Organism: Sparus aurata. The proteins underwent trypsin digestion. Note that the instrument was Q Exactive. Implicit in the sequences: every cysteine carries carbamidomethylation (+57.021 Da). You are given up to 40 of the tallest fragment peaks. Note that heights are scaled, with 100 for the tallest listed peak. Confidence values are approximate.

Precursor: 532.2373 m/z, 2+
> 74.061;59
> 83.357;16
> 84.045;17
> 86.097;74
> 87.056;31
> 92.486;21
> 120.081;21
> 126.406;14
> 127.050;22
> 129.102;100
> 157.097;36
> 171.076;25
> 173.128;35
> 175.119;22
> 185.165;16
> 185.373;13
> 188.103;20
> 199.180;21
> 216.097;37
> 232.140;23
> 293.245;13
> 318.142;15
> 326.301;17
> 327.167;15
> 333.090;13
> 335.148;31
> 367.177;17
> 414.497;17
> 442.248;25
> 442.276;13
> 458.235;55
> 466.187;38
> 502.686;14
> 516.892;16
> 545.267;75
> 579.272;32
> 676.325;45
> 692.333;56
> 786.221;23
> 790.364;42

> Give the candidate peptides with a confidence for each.
GDTGGPLMCR
Assignment confidence: 0.99

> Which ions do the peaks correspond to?
175.119 y1; 335.148 y2; 466.187 y3; 579.272 y4; 676.325 y5; 367.177 y6²⁺; 790.364 y7; 216.097 internal TGG; 74.061 imm T; 86.097 imm L/I